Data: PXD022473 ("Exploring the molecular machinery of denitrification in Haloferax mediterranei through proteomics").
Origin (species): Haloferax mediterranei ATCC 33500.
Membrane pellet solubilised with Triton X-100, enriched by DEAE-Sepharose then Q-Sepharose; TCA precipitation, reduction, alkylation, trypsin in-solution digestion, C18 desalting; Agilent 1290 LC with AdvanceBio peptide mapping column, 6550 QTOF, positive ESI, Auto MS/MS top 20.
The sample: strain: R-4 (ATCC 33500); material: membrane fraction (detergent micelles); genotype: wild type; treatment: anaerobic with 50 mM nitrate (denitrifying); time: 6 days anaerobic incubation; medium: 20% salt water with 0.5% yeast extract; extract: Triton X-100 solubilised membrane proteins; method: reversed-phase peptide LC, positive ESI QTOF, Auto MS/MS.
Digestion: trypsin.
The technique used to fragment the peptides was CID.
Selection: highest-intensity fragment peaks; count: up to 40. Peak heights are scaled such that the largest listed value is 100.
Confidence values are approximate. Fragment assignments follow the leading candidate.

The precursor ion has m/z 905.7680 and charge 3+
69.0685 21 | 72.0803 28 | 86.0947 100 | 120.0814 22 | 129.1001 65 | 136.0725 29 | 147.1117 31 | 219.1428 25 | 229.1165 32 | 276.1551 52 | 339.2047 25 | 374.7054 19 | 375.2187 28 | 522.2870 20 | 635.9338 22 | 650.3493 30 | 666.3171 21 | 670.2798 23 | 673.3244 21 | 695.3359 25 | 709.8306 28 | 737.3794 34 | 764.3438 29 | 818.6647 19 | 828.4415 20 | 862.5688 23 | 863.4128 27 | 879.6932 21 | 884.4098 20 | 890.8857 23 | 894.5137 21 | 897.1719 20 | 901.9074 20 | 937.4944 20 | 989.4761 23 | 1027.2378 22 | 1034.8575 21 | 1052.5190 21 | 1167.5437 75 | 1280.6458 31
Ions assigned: y(1) = 147.1117, y(2) = 276.1551, y(3) = 375.2187, y(4) = 522.2870, y(5) = 650.3493, y(6) = 737.3794, y(8) = 937.4944, y(9) = 1052.5190, y(10) = 1167.5437, y(11) = 1280.6458, b(2) = 229.1165, b(6) = 764.3438, b(7) = 863.4128, y(1)-H2O = 129.1001, b(3)-H2O = 339.2047, immonium V = 72.0803, immonium L/I = 86.0947, immonium F = 120.0814
Interpretation: DLKDEYVEN(+0.98)GLSAIDDSLSQFVEK
Assignment confidence: 0.90
Modified residues: deamidation on N9
Calculated monoisotopic mass: 2714.2811 Da
Mass error: +0.4 ppm
Bonds covered: 13 of 23
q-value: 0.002
Protein match: 3-hydroxyacyl-CoA dehydrogenase (hbd1, I3R4Q6)
Precursor neutral mass: 2714.282 Da
Stretches of unproven order: D1-L2, K3-Y6, E8-A13, S17-L18